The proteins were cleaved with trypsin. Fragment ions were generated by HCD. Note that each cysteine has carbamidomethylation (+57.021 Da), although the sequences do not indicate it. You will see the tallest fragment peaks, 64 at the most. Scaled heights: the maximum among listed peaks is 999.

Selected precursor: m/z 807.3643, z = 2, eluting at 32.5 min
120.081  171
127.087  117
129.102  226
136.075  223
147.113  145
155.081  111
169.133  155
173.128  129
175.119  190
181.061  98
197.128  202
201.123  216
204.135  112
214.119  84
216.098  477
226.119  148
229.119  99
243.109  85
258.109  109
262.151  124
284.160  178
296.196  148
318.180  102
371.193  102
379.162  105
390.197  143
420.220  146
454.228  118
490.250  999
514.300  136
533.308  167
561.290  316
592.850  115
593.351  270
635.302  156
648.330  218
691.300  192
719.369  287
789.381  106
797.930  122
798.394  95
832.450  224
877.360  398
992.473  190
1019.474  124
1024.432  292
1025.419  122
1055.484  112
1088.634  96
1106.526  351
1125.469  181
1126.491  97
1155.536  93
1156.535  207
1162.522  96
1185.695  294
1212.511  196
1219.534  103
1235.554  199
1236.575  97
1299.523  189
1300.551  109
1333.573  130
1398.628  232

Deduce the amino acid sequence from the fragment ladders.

The precursor is at m/z 807.3643, its charge is 2+, and its neutral mass is 1612.714 Da.

Start at 19.018 (water plus a proton) and follow the y series from the C-terminus:
y1 175.119: +156.101 = R
y ion 420.220: +245.101 = a gap that may be M + N (this step gives no order)
y ion 533.308: +113.088 = L/I
y ion 648.330: +115.022 = D
y ion 719.369: +71.039 = A
y ion 832.450: +113.081 = L/I
y ion 992.473: +160.023 = C(+57.02)
y ion 1106.526: +114.053 = N
y ion 1398.628: +292.102 = a gap that may be E + Y (this step gives no order)
The whole peptide (MH+) lies 215.09 above the last y ion, matching a gap that may be N + T, or Q + S (this step gives no order)

b series from the N-terminal end, starting value H+ (1.007):
b2 216.098: +215.091 = a gap that may be N + T, or Q + S (this step gives no order)
b3 379.162: +163.064 = Y

Between the cleavages of b 379.162 and y 1106.526, by the precursor mass: 129.04 = E

Result: [215.091 Da]YENCLADL[245.101 Da]R, incomplete where a mass is shown. Each L may be isoleucine.

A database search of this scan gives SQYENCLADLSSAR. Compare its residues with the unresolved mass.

SQ accounts for the 215.091 gap (calc. 215.091).
SSA accounts for the 245.101 gap (calc. 245.101).
Peptide mass: 1612.715 Da (calculated).

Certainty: secure
Fragment annotation:
ion	m/z
y1	175.119
y4	420.220
y5	533.308
y6	648.330
y7	719.369
y8	832.450
y9	992.473
y10	1106.526
y12	1398.628
b2	216.098
b3	379.162
y12-NH3(2+)	691.300
imm(Y)	136.075